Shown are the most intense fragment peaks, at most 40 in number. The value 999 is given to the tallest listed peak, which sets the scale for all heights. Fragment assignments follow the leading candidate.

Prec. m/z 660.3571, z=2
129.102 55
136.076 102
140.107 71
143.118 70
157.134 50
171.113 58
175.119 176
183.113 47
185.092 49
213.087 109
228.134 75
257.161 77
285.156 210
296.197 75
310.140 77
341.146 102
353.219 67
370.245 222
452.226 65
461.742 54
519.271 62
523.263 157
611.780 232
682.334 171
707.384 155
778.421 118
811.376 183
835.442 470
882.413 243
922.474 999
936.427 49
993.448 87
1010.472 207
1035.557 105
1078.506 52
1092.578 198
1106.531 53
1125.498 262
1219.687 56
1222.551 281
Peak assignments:
y1 +R: 175.119
y3 +NY: 452.226
y4 +A: 523.263
y5 +K[Propionyl]: 707.384
y6 +A: 778.421
y7 +G: 835.442
y8 +S: 922.474
y8++: 461.742
y9 +L: 1035.557
y10 +G: 1092.578
b3 +GGL: 228.134
b4 +G: 285.156
a4: 257.161
internal GL-CO: 143.118
internal GL: 171.113
Y immonium: 136.076
Best hit: GGLGLSGAK[Propionyl]ANYR (probable)
Calculated mass: 1318.6993 Da
Matched intensity: 52%
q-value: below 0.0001
Source protein: Cytochrome b-c1 complex subunit 2, mitochondrial (UQCRC2, P22695)
Protein positions: 242-254
Organism: Homo sapiens

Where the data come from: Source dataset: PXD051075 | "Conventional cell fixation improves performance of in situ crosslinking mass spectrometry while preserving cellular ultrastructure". The study's record names Escherichia coli and Homo sapiens. Experimental condition: strain: A549; material: cells; treatment: 4% formaldehyde fixation; dose: 1 mM labeling reagent; time: 30 min labeling; medium: Ham's F-12K with 10% FBS. Proteolysis: trypsin. The fragmentation method was HCD, and the measurements were made on Orbitrap Eclipse.